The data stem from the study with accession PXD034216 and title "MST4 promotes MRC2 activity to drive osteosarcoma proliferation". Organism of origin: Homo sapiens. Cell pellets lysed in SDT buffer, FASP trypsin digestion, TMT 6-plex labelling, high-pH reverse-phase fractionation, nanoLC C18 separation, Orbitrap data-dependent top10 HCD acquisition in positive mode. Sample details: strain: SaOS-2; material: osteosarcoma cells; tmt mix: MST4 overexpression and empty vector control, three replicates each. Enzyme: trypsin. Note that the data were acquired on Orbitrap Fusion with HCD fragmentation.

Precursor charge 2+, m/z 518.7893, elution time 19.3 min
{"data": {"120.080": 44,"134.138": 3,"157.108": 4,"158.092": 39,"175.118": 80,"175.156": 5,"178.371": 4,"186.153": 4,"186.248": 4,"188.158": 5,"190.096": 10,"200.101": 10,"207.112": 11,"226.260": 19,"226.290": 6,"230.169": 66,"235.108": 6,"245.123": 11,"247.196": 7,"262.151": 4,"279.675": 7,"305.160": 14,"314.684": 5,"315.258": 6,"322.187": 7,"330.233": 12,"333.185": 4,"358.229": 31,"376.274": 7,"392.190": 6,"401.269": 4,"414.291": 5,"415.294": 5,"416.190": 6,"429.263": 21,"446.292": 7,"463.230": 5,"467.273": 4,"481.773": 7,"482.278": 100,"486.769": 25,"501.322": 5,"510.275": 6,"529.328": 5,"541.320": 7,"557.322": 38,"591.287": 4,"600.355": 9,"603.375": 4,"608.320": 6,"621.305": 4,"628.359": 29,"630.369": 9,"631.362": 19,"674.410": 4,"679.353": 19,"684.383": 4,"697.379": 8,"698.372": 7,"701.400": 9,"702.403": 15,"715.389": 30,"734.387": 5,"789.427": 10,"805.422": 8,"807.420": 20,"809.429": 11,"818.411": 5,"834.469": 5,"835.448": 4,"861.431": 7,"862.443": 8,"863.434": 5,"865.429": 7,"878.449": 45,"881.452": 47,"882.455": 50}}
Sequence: (tmt)-QAQASFR
Chance of being right: 0.99
Modifications: a TMT 6/10/11-plex tag on the N-terminus
Chemical formula: C42[13C]4H74N13[15N]O13
Calculated monoisotopic mass: 1035.5664 Da
Precursor mass error: -2.3 ppm
Matched intensity: 44%
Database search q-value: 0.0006
Neutral mass: 1035.564 Da
Assignments: y1 at 175.118 | tag ion at 230.169 | Imm-F at 120.080 | y1-NH3 at 158.092 | b3 at 557.322 | b1 at 358.229 | b5 at 715.389 | b4 at 628.359 | b2 at 429.263 | y6 at 679.353 | y2-NH3 at 305.160 | a1 at 330.233 | b5-H2O at 697.379 | y2 at 322.187 | b5-NH3 at 698.372 | y3-NH3 at 392.190 | precursor-NH3^2+ at 510.275 | y5 at 608.320 | a3 at 529.328 | y4-NH3 at 463.230 | a2 at 401.269 | y1-H2O at 157.108 | y5-NH3 at 591.287